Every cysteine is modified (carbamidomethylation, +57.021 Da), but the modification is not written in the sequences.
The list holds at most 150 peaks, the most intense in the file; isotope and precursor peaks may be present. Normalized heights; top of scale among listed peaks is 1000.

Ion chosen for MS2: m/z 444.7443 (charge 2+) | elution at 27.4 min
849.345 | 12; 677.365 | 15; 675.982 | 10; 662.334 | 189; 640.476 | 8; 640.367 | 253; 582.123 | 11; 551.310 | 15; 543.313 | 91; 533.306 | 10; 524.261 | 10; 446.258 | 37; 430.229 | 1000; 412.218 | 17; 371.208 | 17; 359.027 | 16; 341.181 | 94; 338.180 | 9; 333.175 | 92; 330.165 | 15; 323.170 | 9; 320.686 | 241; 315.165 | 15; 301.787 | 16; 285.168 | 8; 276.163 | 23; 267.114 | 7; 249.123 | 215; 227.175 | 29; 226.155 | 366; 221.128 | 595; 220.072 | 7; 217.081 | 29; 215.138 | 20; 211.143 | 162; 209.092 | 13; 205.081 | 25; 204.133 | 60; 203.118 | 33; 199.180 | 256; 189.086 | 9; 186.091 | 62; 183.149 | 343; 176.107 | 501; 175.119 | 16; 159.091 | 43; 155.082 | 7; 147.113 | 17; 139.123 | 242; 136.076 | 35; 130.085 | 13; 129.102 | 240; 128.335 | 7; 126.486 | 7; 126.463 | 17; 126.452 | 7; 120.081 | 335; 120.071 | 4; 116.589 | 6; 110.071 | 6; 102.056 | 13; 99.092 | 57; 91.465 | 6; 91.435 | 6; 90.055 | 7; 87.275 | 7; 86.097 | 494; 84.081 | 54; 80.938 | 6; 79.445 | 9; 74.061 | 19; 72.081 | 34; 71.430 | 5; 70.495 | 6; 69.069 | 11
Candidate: FTPLPKDA [99%]
Mods: none | Molecular formula: C42H65N9O12 | Calculated mass: 887.4753 Da | Backbone bonds with an ion: 7 of 7 | Protein match: Thioredoxin domain-containing protein (SMACR_07435, A0A8S8ZLW2) | Residues: 218-225 | Taxon: Sordaria macrospora
Fragment matches:
  90.055 y1 +A
  205.081 y2 +D
  333.175 y3 +K
  430.229 y4 +P
  543.313 y5 +L
  640.367 y6 +P
  320.686 y6²⁺
  371.208 y7²⁺ +T
  249.123 b2 +FT
  315.165 y3-H2O
  412.218 y4-H2O
  221.128 a2
  183.149 int. PL-CO
  211.143 int. PL
  226.155 int. PK
  341.181 int. PKD
  74.061 T immonium
  84.081 K-NH3 immonium
  86.097 L/I immonium
  120.081 F immonium

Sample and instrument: The sample under study is from Sordaria macrospora. Experimental condition: strain: R19027 (wild type); genotype: wild type; genome: PRJNA391581; material: mycelium; time: 7 days; medium: BMM liquid medium; method: trypsin digestion, pH 8. Protease used: trypsin.